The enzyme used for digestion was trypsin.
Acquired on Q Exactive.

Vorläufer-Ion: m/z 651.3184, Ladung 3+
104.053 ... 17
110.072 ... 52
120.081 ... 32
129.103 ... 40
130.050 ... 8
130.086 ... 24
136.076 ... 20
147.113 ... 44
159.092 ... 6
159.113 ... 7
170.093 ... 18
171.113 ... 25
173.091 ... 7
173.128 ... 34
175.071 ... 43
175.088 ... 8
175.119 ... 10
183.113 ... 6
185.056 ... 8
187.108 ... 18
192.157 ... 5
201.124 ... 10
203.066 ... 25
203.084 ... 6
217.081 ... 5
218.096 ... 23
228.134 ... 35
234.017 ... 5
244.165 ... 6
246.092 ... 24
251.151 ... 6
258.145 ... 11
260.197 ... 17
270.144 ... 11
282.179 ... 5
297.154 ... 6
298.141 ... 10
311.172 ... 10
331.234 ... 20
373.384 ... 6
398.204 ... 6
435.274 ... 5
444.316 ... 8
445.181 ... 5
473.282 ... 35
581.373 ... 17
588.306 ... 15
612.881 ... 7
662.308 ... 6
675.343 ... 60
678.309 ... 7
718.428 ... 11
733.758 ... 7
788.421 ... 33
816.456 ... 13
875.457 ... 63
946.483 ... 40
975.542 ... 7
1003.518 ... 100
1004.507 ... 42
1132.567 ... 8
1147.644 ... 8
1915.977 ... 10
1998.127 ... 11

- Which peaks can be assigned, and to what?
  147.11 -> y1 +K, 260.20 -> y2 +I, 331.23 -> y3 +A, 444.32 -> y4 +I, 581.37 -> y5 +H, 718.43 -> y6 +H, 975.54 -> y8 +AW, 875.46 -> y15²⁺, 203.07 -> b2 +DS, 129.10 -> y1-H2O, 130.09 -> y1-NH3, 185.06 -> b2-H2O, 298.14 -> b3-H2O, 175.07 -> a2, 435.27 -> internal HIAI, 104.05 -> immonium M, 110.07 -> immonium H, 159.09 -> immonium W

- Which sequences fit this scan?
  DSLNMADTEAWHHIAIK 0.99
Probable second peptide in the scan: VSIGASLSDIANR (2+, m/z 651.86): 175.12 -> y1, 187.11 -> b2, 473.28 -> y4, 588.31 -> y5, 675.34 -> y6, 788.42 -> y7, 1003.52 -> y10